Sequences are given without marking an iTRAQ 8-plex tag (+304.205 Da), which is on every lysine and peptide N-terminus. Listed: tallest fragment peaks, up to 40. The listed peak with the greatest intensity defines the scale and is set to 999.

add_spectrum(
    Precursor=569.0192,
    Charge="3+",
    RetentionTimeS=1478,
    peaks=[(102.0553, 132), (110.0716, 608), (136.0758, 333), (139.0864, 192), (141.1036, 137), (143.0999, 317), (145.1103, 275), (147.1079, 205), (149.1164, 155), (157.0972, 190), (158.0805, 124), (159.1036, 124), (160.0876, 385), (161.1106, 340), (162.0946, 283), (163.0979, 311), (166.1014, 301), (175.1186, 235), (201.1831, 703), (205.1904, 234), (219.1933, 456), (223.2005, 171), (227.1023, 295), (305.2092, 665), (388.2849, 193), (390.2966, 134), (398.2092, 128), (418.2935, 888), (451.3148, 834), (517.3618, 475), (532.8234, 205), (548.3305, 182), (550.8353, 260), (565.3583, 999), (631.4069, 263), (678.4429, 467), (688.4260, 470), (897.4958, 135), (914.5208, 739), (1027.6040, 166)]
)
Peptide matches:
1) IVNGPEILNK [99%]
Precursor error: -2.2 ppm; Bond coverage: 8 of 9; Stretches of unproven order: P5-E6
Fragment annotation: immonium E 102.0553, int. PE 227.1023, intact tag 305.2092, a1 390.2966, b1 418.2935, y1 451.3148, b2 517.3618, y2-NH3 548.3305, y2 565.3583, b3 631.4069, y3 678.4429, b4 688.4260, b6-NH3 897.4958, b6 914.5208, b7 1027.6040

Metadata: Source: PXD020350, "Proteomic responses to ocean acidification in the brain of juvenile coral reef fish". Sample from Acanthochromis polyacanthus. Sample conditions: material: whole brain; time: juvenile, 5 weeks old; extract: protein, tryptic peptides, SCX fractionated; mixed channels: control and elevated CO2 (short-term, long-term, inter-generational) for sensitive and tolerant parental phenotypes. Proteolysis was carried out with trypsin. Mass spectrometer: Q Exactive HF.